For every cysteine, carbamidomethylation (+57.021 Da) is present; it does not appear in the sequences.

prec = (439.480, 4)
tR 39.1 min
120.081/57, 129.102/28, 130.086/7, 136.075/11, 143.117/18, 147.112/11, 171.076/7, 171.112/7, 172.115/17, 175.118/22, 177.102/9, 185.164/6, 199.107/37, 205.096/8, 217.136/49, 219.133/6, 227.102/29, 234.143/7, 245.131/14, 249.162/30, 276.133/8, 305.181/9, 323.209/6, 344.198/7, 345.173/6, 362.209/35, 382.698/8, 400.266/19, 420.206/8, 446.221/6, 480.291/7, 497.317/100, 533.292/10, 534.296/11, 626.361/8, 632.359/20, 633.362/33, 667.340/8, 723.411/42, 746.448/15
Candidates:
#1 TDKTPDGFAVPEPPKR (highly likely, 90%)
Elemental formula: C78H123N21O25; Theoretical neutral mass: 1753.8999 Da; Backbone bonds with an ion: 7 of 15; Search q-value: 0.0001; From protein: ATP-dependent RNA helicase DDX42 (Ddx42, Q810A7); Measured neutral mass: 1753.891 Da; Residues whose order the peaks leave open: T1-K3, P5-V10, P14-K15
Annotation: {"497.317": "y4", "120.081": "imm. F", "723.411": "y6", "199.107": "TP internal", "362.209": "y6^2", "249.162": "y4^2", "227.102": "PE internal", "175.118": "y1", "400.266": "y3", "143.117": "AV-CO internal", "177.102": "GF-CO internal", "276.133": "GFA internal", "205.096": "GF internal", "626.361": "y5", "171.112": "AV internal", "480.291": "y4-NH3", "345.173": "b3", "446.221": "b4", "323.209": "PPK internal"}

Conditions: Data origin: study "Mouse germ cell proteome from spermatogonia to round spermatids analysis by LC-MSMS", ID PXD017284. The sample comes from Mus musculus. The sample: material: male germ cells; fraction: fraction 2. The digestion used trypsin. Spectra were recorded on Q Exactive HF using HCD fragmentation.